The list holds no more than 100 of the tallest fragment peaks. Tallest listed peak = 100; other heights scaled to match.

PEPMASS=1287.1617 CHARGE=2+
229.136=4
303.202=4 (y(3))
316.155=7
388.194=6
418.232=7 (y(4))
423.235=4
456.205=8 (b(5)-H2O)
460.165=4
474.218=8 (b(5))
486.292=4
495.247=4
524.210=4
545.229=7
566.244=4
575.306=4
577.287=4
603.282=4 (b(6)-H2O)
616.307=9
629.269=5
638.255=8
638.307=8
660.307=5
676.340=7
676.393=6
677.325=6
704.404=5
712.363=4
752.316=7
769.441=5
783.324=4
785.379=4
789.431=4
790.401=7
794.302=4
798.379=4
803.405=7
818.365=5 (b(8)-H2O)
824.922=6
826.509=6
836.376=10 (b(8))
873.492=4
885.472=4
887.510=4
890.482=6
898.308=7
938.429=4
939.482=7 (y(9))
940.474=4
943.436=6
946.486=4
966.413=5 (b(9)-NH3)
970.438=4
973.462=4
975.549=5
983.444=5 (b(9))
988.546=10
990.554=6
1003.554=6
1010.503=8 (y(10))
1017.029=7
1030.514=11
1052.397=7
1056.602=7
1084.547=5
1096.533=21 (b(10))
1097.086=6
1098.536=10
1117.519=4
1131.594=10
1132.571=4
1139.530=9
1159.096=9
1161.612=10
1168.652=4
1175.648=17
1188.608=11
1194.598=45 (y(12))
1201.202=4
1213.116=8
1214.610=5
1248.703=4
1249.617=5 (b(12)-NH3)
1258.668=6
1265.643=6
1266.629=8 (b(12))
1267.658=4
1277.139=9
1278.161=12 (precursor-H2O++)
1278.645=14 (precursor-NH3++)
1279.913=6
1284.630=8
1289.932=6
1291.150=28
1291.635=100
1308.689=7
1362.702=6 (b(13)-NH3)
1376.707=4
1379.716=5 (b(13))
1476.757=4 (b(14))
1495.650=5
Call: TPTSSFTNFLGLIPSAYASSLDGVK
Posterior probability: 0.90
Modifications: none
Theoretical neutral mass: 2572.3061 Da
Error: +1.1 ppm
Share of listed intensity explained: 24%
Cleavages seen: 11 of 24
Stretches of unproven order: T1-S5, F6-N8, G11-L12, Y17-L21, G23-K25

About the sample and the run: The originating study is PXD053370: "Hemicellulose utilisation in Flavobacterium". The sample analysed here came from Flavobacterium sp. F52. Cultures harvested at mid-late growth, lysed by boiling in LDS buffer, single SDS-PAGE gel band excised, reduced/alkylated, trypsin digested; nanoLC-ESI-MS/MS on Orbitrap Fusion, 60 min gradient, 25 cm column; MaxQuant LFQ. Experimental condition: strain: DSM2064 (UW101); material: whole cells; medium: minimal A medium with xyloglucan. Proteolysis: trypsin. Spectra were acquired on Orbitrap Fusion.